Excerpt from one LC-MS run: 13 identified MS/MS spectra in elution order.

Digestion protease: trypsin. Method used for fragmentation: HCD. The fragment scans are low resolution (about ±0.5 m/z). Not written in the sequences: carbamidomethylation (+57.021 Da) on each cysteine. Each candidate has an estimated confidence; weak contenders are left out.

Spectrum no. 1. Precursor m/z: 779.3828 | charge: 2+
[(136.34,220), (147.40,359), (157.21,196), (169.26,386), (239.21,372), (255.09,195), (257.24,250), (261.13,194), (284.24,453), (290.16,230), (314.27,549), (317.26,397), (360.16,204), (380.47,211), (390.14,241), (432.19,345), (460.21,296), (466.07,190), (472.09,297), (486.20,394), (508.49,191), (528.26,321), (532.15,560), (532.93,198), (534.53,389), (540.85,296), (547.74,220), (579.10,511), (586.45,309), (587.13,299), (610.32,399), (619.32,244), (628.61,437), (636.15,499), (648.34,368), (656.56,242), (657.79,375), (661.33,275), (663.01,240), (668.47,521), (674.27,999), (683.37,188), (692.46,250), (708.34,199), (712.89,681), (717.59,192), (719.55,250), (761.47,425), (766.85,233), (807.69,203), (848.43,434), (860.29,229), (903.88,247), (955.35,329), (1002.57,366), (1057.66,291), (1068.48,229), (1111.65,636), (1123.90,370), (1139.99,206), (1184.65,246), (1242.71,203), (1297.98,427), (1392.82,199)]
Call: M(+15.99)IVSTYQATSGAGQK [fairly high]
Elemental formula: C65H108N18O24S | Matched intensity: 20% | Measured neutral mass: 1556.751 Da
Peak assignments: y11 at 1111.65, y3-H2O at 314.27, y13 at 1297.98, y7 at 648.34, y1 at 147.40, y5 at 460.21, y8 at 719.55, y2-H2O at 257.24, Imm-Y at 136.34, b3 at 360.16, y14-H2O at 1392.82, b2 at 261.13, a6 at 683.37

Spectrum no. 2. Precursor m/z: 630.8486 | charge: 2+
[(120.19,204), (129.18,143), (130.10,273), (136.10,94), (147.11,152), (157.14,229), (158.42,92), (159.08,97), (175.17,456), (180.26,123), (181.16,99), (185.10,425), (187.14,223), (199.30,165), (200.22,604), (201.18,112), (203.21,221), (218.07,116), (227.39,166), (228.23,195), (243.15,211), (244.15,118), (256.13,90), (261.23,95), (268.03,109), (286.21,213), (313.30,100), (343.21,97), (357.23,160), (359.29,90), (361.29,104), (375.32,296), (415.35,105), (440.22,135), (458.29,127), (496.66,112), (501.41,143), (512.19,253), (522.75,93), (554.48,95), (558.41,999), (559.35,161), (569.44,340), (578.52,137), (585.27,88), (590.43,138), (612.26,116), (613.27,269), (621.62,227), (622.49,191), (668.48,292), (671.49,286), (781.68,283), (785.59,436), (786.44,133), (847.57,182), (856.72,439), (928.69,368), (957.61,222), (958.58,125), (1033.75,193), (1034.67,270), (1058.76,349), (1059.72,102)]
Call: TTTTANIGAALAR [high]
Elemental formula: C52H93N17O19 | Matched intensity: 40% | Measured neutral mass: 1259.683 Da
Peak assignments: y6 at 558.41, y1 or a2 at 175.17, y9 at 856.72, y8 at 785.59, b2-H2O at 185.10, y11 at 1058.76, y7 at 671.49, y10 at 957.61, b2 at 203.21, b3-H2O at 286.21, y2-H2O at 228.23, y6+i at 559.35, y5 at 501.41, b6 at 590.43, y8+i at 786.44, b5-H2O at 458.29, y10+i at 958.58, y11+i at 1059.72, y3 at 359.29

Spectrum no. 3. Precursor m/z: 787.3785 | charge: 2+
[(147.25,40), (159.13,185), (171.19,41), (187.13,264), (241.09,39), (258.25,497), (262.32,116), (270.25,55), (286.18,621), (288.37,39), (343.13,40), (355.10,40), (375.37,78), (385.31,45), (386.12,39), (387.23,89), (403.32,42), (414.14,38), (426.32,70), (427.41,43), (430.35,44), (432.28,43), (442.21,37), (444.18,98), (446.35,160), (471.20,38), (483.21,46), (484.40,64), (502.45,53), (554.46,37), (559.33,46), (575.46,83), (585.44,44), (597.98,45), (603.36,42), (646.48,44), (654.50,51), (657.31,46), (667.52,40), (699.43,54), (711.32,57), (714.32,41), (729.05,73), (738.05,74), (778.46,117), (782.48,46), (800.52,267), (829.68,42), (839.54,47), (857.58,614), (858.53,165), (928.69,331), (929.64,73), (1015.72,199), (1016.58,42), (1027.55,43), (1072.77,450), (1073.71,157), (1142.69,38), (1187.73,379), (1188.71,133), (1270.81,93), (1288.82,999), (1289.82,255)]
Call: VWTDGSAGPQEALDK [high]
Elemental formula: C68H104N18O25 | Matched intensity: 79% | Measured neutral mass: 1572.742 Da
Peak assignments: y13 at 1288.82, b2 at 286.18, y8 at 857.58, a2 at 258.25, y11 at 1072.77, y12 at 1187.73, y9 at 928.69, y7 at 800.52, y13+i at 1289.82, y10 at 1015.72, Imm-W at 159.13, y8+i at 858.53, y4 at 446.35, y11+i at 1073.71, y12+i at 1188.71, precursor-H2O^2 at 778.46, y2 at 262.32, y13-H2O at 1270.81, b3 at 387.23, y5 at 575.46, y3 at 375.37, y14^2 at 738.05, y9+i at 929.64, b4-H2O at 484.40, b7-H2O at 699.43, b4 at 502.45, y8-H2O at 839.54, y7-H2O at 782.48, b5 at 559.33, b6 at 646.48, y10+i at 1016.58, y1 at 147.25

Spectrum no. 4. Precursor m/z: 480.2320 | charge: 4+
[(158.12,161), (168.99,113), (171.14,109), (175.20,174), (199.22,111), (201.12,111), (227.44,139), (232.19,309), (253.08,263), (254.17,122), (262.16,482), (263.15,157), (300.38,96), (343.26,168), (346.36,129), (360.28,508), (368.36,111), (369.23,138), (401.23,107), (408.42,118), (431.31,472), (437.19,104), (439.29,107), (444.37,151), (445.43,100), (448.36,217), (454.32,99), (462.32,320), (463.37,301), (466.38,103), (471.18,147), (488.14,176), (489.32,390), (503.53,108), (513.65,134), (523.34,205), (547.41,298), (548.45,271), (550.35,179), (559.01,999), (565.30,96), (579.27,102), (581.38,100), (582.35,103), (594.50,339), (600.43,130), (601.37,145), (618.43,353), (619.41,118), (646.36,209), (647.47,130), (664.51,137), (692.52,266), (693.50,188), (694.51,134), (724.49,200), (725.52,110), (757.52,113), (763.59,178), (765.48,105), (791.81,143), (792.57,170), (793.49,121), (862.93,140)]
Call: DHDVAGEHLAAALEEQGR [high]
Elemental formula: C79H124N26O30 | Matched intensity: 38% | Measured neutral mass: 1916.899 Da
Peak assignments: b11^2 at 559.01, y3 at 360.28, b8^2 at 431.31, y4 at 489.32, y5 at 618.43, b12^2 at 594.50, y2 at 232.19, b2 at 253.08, b10^2 at 523.34, y1 at 175.20, y3-NH3 at 343.26, y1-NH3 at 158.12, y5-NH3 at 601.37, y5+i at 619.41, a4 at 439.29

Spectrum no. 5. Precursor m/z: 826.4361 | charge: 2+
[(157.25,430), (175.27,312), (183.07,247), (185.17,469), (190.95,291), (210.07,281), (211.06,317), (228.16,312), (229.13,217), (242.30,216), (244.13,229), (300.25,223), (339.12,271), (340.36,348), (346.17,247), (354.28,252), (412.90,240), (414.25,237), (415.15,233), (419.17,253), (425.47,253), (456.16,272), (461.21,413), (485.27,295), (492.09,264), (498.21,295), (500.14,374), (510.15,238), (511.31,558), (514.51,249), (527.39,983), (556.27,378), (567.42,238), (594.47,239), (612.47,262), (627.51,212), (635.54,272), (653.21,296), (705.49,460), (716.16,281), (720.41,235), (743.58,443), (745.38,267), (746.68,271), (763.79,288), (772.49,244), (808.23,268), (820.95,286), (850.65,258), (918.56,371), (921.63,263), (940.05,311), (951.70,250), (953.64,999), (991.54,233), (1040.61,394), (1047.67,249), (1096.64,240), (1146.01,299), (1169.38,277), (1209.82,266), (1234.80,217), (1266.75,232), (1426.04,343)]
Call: VTAGGPESPITDPAALR [fairly high]
Elemental formula: C71H118N20O25 | Matched intensity: 23% | Measured neutral mass: 1650.858 Da
Peak assignments: y9 at 953.64, y5 at 527.39, y7 at 743.58, y1-H2O at 157.25, y10 at 1040.61, y1 at 175.27, b7 at 612.47, b7-H2O at 594.47, y12 at 1266.75, a3 at 244.13

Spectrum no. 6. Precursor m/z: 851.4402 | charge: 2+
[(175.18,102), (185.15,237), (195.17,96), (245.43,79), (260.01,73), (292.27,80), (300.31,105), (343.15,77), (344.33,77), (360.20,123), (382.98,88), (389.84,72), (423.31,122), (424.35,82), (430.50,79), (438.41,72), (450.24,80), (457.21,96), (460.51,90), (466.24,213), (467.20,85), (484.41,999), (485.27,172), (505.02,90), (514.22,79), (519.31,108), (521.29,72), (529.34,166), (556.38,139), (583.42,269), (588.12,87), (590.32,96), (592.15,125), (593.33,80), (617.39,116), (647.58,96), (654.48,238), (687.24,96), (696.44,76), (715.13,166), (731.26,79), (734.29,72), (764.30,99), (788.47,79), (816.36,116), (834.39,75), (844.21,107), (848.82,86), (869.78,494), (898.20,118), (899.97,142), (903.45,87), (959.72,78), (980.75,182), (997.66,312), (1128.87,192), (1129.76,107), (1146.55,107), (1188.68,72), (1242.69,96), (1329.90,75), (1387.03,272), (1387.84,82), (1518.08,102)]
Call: ALMGSNMQSQAVPLVR [high]
Elemental formula: C71H124N22O22S2 | Matched intensity: 50% | Measured neutral mass: 1700.866 Da
Peak assignments: y4 at 484.41, y8 at 869.78, y9 at 997.66, y13 at 1387.03, y5 at 583.42, y6 at 654.48, b2 at 185.15, y10 at 1128.87, y4+i at 485.27, b6-H2O at 556.38, b8-NH3 or y15^2 at 816.36, y10+i at 1129.76, y1 at 175.18, y14 at 1518.08, b7-H2O at 687.24, y11 at 1242.69, b5 at 460.51, b9-NH3 at 903.45, y13+i at 1387.84, y12 at 1329.90

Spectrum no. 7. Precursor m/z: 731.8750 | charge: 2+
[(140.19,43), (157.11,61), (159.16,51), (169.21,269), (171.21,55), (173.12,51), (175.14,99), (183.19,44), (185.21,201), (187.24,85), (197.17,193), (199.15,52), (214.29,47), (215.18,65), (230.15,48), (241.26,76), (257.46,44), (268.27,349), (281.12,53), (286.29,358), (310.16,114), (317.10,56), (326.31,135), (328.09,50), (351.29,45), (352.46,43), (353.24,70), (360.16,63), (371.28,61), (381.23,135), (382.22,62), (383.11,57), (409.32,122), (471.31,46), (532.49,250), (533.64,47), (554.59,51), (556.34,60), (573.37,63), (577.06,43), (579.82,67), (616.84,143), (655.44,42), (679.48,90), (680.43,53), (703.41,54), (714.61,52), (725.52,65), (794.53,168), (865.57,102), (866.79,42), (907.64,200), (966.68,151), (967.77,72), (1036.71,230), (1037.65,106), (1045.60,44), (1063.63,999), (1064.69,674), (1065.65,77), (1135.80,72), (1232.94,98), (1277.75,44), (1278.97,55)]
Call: ETPVELDFSQVAK [high]
Elemental formula: C65H103N15O23 | Matched intensity: 23% | Measured neutral mass: 1461.735 Da
Peak assignments: y5 at 532.49, y9 at 1036.71, y8 at 907.64, y7 at 794.53, y11^2 at 616.84, b4-H2O at 409.32, b3-H2O at 310.16, y9+i at 1037.65, y11 at 1232.94, y6 at 679.48, y10 at 1135.80, b5 at 556.34, y5+i at 533.64

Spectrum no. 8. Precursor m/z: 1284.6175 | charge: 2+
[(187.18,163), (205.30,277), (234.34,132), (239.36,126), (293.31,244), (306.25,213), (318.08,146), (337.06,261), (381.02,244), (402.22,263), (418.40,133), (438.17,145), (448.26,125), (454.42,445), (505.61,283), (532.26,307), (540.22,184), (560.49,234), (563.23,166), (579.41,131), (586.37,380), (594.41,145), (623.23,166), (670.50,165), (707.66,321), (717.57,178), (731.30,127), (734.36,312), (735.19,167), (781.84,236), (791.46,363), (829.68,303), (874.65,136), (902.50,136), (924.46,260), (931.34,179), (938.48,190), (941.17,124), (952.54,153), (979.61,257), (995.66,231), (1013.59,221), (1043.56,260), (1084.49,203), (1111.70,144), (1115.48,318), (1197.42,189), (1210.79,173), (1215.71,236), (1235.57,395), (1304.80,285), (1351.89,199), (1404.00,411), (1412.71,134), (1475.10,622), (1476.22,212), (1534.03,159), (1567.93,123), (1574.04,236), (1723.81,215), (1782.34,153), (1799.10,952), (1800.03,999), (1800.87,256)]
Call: SAFSM(+15.99)TEPQVASSDATNIEAQIVR [fairly high]
Elemental formula: C107H174N30O41S | Matched intensity: 32% | Measured neutral mass: 2567.220 Da
Peak assignments: y17+i at 1800.03, y17 at 1799.10, y14 at 1475.10, y13 at 1404.00, y5 at 586.37, y9 at 1043.56, y15 at 1574.04, b9 at 995.66, b17-NH3 at 1723.81, b3 at 306.25, y14+i at 1476.22, b5 at 540.22, b6-H2O at 623.23

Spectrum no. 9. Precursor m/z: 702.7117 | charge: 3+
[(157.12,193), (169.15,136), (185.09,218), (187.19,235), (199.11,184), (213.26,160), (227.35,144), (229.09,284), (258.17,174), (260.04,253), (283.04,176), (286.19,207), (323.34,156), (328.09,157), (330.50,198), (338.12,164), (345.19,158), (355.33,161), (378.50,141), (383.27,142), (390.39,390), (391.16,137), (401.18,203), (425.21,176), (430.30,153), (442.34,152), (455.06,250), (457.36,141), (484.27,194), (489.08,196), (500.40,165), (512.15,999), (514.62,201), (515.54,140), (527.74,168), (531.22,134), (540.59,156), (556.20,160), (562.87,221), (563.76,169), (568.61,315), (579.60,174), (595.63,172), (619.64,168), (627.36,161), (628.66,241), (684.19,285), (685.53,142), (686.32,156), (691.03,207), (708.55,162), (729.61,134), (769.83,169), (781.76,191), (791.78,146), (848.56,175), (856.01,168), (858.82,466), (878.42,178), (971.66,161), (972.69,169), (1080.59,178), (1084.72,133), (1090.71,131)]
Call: RTLAHEAQDLLDDTPAVLK [high]
Elemental formula: C91H152N26O31 | Matched intensity: 29% | Measured neutral mass: 2105.113 Da
Peak assignments: b9^2 at 512.15, y8 at 858.82, b7^2 at 390.39, b10^2 at 568.61, y6 at 628.66, b14-H2O^2 at 781.76, b2 at 258.17, b5 at 579.60, y5 or b14^3 at 527.74, b6 at 708.55, y9 at 971.66, b4 at 442.34, y10 at 1084.72

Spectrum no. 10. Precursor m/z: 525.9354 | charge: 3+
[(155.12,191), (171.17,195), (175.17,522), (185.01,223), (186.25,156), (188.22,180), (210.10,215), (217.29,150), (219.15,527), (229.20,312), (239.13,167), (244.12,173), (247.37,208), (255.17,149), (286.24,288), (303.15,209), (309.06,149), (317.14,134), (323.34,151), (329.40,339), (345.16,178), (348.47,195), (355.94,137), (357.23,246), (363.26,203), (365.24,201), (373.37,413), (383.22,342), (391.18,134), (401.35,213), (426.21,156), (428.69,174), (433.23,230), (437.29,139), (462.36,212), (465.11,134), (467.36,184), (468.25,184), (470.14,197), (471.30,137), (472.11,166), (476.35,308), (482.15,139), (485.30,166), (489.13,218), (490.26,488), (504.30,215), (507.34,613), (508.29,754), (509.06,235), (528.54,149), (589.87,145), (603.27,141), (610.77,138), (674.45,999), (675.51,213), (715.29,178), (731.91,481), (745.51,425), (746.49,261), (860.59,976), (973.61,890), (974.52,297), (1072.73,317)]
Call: LGDAFVLDAFGSAHR [high]
Elemental formula: C71H106N20O21 | Matched intensity: 42% | Measured neutral mass: 1574.784 Da
Peak assignments: y6 at 674.45, y8 at 860.59, y9 at 973.61, y1 at 175.17, y14^2 at 731.91, y7 at 745.51, y7^2 at 373.37, y3 at 383.22, y10 at 1072.73, a5 at 476.35, y9+i at 974.52, b3 at 286.24, y7+i at 746.49, b4 at 357.23, b5 at 504.30, y6+i at 675.51, b2 at 171.17

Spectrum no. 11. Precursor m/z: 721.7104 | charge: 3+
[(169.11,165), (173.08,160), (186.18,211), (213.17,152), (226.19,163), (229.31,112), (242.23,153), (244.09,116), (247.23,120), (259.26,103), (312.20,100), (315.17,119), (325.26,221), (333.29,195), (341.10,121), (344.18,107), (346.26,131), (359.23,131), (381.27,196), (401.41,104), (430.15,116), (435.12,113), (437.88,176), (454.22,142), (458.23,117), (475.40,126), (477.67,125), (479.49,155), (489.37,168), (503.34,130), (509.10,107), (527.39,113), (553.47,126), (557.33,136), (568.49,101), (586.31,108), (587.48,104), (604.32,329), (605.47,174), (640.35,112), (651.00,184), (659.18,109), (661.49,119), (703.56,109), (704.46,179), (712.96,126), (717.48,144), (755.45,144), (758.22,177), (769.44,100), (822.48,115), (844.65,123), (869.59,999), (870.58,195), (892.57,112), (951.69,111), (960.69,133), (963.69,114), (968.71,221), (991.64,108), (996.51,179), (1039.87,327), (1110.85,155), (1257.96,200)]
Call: ATFDDVKDVIVDKLGVDEGK [fairly high]
Elemental formula: C95H155N23O34 | Matched intensity: 27% | Measured neutral mass: 2162.109 Da
Peak assignments: y6 at 604.32, y2-H2O at 186.18, y3 at 333.29, b12-H2O^2 at 651.00, y18^2 at 996.51, y14^2 at 758.22, y6+i at 605.47, b2 at 173.08, y7 at 717.48, y9 at 960.69, y7^2 at 359.23, y3-H2O at 315.17, y4-H2O at 430.15, b4 at 435.12, b8 at 892.57, y6-H2O at 586.31, b9 at 991.64

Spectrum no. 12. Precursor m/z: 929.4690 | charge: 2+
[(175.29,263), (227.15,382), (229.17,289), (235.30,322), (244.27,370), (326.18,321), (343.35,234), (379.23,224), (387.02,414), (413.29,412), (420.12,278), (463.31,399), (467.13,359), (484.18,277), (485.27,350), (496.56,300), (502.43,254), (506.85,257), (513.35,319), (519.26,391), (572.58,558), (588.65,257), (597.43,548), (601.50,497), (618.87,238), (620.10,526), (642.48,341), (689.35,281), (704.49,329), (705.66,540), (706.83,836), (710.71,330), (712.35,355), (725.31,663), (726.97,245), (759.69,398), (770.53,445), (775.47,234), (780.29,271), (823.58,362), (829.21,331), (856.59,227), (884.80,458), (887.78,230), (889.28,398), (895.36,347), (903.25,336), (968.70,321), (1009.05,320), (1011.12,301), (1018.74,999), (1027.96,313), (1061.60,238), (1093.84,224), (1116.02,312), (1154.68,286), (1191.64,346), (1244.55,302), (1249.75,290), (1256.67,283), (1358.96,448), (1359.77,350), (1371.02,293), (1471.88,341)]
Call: SGEILNLIENASDQAQR [high]
Elemental formula: C76H128N24O30 | Matched intensity: 24% | Measured neutral mass: 1856.923 Da
Peak assignments: y9 at 1018.74, b6-NH3 at 597.43, y12 at 1358.96, b4 at 387.02, y8 at 889.28, y12+i at 1359.77, y13 at 1471.88, y6 at 704.49, y11 at 1244.55, b11 at 1154.68, y4-H2O at 484.18, y1 at 175.29, y4 at 502.43, y7 at 775.47

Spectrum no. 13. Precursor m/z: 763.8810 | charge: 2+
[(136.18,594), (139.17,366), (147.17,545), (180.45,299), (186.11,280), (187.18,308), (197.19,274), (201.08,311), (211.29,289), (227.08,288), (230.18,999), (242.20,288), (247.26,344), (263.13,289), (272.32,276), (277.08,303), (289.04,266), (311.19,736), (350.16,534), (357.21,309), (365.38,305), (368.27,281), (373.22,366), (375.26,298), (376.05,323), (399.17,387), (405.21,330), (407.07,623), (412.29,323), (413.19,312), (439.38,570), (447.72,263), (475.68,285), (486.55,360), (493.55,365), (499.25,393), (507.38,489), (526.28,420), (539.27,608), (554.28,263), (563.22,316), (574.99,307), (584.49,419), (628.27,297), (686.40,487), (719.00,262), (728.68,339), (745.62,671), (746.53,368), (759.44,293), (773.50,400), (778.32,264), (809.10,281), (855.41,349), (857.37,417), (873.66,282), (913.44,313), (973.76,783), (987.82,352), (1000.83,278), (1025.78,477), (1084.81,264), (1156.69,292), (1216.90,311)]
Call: YM(+15.99)GWTEAADLILK [high]
Elemental formula: C70H107N15O21S | Matched intensity: 20% | Measured neutral mass: 1525.747 Da
Peak assignments: y9 at 973.76, b2 at 311.19, y1 at 147.17, b3-H2O at 350.16, y3 at 373.22, y4 at 486.55, b7 at 855.41, y11 at 1216.90, y2-H2O at 242.20, b3 at 368.27, b4 at 554.28